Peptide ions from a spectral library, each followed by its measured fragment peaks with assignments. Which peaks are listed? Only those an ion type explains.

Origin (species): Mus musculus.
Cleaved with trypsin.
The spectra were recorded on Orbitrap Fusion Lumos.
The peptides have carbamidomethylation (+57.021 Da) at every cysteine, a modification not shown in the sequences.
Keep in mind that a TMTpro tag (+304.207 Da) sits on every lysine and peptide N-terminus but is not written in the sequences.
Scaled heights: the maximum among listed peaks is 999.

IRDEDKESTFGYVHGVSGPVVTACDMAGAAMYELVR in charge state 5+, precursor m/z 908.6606
104.05 / 238 "immonium M"; 110.07 / 227 "immonium H"; 175.12 / 344 "y1"; 516.32 / 162 "y4"; 679.38 / 350 "y5"
684.04 / 244 "b12^3+"; 717.06 / 262 "b13^3+"; 762.74 / 300 "b14^3+"; 764.42 / 194 "int. DKES"; 781.75 / 558 "b15^3+"
810.42 / 416 "y6"; 814.78 / 325 "b16^3+"; 843.78 / 257 "b17^3+"; 862.80 / 277 "b18^3+"; 881.45 / 498 "y7"
895.15 / 178 "b19^3+"; 928.16 / 891 "b20^3+"; 952.50 / 329 "y8"; 961.19 / 304 "b21^3+"; 961.52 / 659 "b21^3+ 13C"
1009.52 / 999 "y9"; 1025.55 / 383 "b12^2+"; 1075.08 / 283 "b13^2+"; 1080.55 / 619 "y10"
Confidence: confident, 99%

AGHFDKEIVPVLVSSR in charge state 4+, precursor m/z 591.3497
110.07 / 467 "immonium H"; 120.08 / 245 "immonium F"; 158.09 / 36 "y1-17"; 169.13 / 242 "int. VP-28"; 175.12 / 117 "y1"
197.13 / 202 "int. VP"; 213.16 / 34 "int. IV"; 285.67 / 402 "b3^2+"; 305.22 / 152 "intact tag"; 310.21 / 164 "int. IVP"
332.16 / 67 "y3-17"; 349.18 / 62 "y3"; 359.20 / 81 "b4^2+"; 376.25 / 74 "b1"; 379.23 / 55 "y7^2+"
409.28 / 46 "int. IVPV"; 416.72 / 406 "b5^2+"; 422.25 / 378 "b6^3+"; 433.28 / 415 "b2"; 448.25 / 116 "y4"
465.26 / 708 "b7^3+"; 502.96 / 66 "b8^3+"; 542.34 / 87 "a3"; 561.34 / 295 "y5"; 570.33 / 254 "b3"
632.87 / 39 "b6^2+"; 660.41 / 159 "y6"; 677.39 / 120 "int. DKE"; 695.41 / 52 "int. FDK"; 697.39 / 135 "b7^2+"
739.45 / 40 "y7-18"; 740.44 / 94 "y7-17"; 753.94 / 64 "b8^2+"; 757.46 / 999 "y7"; 824.46 / 86 "int. FDKE"
832.43 / 55 "b5"; 856.53 / 125 "y8"; 969.61 / 64 "y9"
Confidence: confident, 99%

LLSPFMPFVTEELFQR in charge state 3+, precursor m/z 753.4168
104.05 / 665 "immonium M"; 120.08 / 782 "immonium F"; 175.12 / 647 "y1"; 217.13 / 860 "int. PF-28"; 245.13 / 530 "int. PF"
418.30 / 789 "b1"; 531.39 / 418 "b2"; 600.41 / 561 "b3-18"; 618.42 / 999 "b3"; 862.54 / 848 "b5"
922.47 / 603 "y7"; 993.59 / 279 "b6"; 1021.54 / 325 "y8"; 1168.61 / 207 "y9"; 1265.66 / 603 "y10"
Confidence: confident, 99%